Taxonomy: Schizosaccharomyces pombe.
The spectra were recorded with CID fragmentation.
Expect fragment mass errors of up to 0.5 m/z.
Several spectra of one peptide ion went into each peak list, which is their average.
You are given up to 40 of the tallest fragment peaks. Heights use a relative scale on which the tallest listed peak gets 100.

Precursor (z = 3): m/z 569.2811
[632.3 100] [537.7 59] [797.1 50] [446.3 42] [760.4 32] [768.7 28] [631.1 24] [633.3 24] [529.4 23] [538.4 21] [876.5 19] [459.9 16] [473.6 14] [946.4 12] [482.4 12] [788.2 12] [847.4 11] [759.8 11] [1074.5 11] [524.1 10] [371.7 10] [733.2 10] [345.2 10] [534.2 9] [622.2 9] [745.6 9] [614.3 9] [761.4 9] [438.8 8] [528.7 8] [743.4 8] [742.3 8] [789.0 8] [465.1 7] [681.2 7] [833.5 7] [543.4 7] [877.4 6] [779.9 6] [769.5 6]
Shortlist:
* IKNC[Carbamidomethyl]RASEDADTLGR: 99%
PTMs: carbamidomethylation on C4
Formula: C67H116N24O26S
Calculated mass: 1704.8213 Da
Cleavages seen: 7 of 14
From protein: Protein bud22 (bud22, O36018)
Position in protein: 53-67
Peak identities:
[632.3 100](y6) [537.7 59](b9^2) [797.1 50](y14^2) [446.3 42](y4) [760.4 32](?) [768.7 28](?) [631.1 24](b11^2) [633.3 24](y6 iso1) [529.4 23](?) [538.4 21](?) [876.5 19](y8) [459.9 16](?) [473.6 14](?) [946.4 12](y9-NH3) [482.4 12](y9^2) [788.2 12](?) [847.4 11](?) [759.8 11](?) [1074.5 11](b9) [524.1 10](?) [371.7 10](?) [733.2 10](y13^2) [345.2 10](y3) [534.2 9](?) [622.2 9](?) [745.6 9](?) [614.3 9](y6-H2O) [761.4 9](?) [438.8 8](y8^2) [528.7 8](b9-H2O^2) [743.4 8](b6) [742.3 8](?) [789.0 8](?) [465.1 7](?) [681.2 7](b12^2) [833.5 7](?) [543.4 7](y5-H2O) [877.4 6](y8 iso1) [779.9 6](?) [769.5 6](?)